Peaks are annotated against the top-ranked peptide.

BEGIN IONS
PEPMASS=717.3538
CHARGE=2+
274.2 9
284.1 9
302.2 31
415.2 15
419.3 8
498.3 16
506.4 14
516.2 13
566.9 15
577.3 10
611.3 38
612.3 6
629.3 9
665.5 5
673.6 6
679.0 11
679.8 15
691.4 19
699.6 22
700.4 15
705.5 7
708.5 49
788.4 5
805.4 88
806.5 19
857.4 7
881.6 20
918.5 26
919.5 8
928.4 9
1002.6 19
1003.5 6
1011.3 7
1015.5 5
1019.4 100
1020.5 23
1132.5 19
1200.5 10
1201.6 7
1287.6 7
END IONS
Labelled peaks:
mz,ion
419.3,y(4)
506.4,y(5) +S
577.3,y(6) +A
691.4,y(7) +N
805.4,y(8) +N
918.5,y(9) +I
1019.4,y(10) +T
1132.5,y(11) +I
566.9,y(11)(2+)
302.2,b(2) +DW
415.2,b(3) +I
516.2,b(4) +T
629.3,b(5) +I
857.4,b(7) +NN
928.4,b(8) +A
1015.5,b(9) +S
1200.5,b(11) +NA
1287.6,b(12) +S
788.4,y(8)-NH3
1002.6,y(10)-NH3
284.1,b(2)-H2O
498.3,b(4)-H2O
611.3,b(5)-H2O
274.2,a(2)
708.5,parent-H2O(2+)
806.5,y(8) iso1
919.5,y(9) iso1
1003.5,y(10)-NH3 iso1
1020.5,y(10) iso1
1201.6,b(11) iso1
Likeliest peptide: DWITINNASNASK - 99%
Chemical formula: C61H96N18O22
Matched intensity: 84%
Bonds covered: 10 of 12
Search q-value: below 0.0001
Order not shown by the fragments: D1-W2, N10-A11

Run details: Species listed for the study: Bathymodiolus thermophilus and Bathymodiolus azoricus. The sample: material: gill tissue. Enzyme: trypsin. MS2 resolution: low (0.5 m/z tolerance).